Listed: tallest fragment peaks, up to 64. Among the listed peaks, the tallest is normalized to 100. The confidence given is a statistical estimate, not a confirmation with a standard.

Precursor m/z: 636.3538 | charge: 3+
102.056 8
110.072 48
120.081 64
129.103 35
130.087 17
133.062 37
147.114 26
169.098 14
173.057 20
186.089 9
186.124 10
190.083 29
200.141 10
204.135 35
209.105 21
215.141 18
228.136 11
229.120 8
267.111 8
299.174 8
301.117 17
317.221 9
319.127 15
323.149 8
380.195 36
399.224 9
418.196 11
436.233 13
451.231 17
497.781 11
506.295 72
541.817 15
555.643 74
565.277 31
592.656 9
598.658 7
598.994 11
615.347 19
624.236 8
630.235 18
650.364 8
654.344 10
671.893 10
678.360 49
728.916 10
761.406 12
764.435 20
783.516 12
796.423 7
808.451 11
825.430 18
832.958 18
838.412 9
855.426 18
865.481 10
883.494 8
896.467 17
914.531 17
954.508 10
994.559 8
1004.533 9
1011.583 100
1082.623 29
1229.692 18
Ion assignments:
m/z 147.114: y1+ +K
m/z 204.135: y2+ +G
m/z 317.221: y3+ +L
m/z 914.531: y8+
m/z 1011.583: y9+ +P
m/z 506.295: y9++
m/z 1082.623: y10+ +A
m/z 541.817: y10++
m/z 1229.692: y11+ +F
m/z 615.347: y11++
m/z 671.893: y12++ +I
m/z 728.916: y13++ +N
m/z 764.435: y14++ +A
m/z 832.958: y15++ +H
m/z 555.643: y15+++
m/z 598.658: y16+++ +E
m/z 380.195: b3+ +IEH
m/z 451.231: b4+ +A
m/z 565.277: b5+ +N
m/z 678.360: b6+ +I
m/z 825.430: b7+ +F
m/z 896.467: b8+ +A
m/z 129.103: y1-H2O+
m/z 130.087: y1-NH3+
m/z 186.124: y2-H2O+
m/z 994.559: y9-NH3+
m/z 497.781: y9-NH3++
m/z 215.141: a2+
m/z 650.364: a6+
m/z 169.098: internal AP
m/z 186.089: internal AN
m/z 200.141: internal NI-CO
m/z 209.105: internal HA
m/z 228.136: internal NI
m/z 267.111: internal EH
m/z 299.174: internal ANI
m/z 323.149: internal HAN
m/z 436.233: internal HANI
m/z 102.056: immonium E
m/z 110.072: immonium H
m/z 120.081: immonium F
m/z 598.994: y16+++ isotope
Possible peptides:
* IEHANIFAPMNRPVLGK [99%]
Elemental formula: C86H139N25O22S
Monoisotopic mass: 1906.0247 Da
Precursor error: +7.8 ppm
Bond coverage: 12 of 16
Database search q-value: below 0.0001
Source protein: Anthranilate synthase component I (C3Y92_17745, A0A4P6HU30)
Location: 173-189
Precursor neutral mass: 1906.040 Da

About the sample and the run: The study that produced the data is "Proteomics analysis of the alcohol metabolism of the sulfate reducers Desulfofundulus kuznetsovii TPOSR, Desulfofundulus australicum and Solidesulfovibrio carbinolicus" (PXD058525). Sample conditions: material: cells; genotype: wild type; treatment: electron donor: ethanol; dose: 20 mM; medium: sulfate basal medium with cobalt and vitamin B12; time: mid-exponential phase. The proteins had been digested by trypsin. The measurements used Orbitrap Exploris 480 as the mass spectrometer and HCD for fragmentation.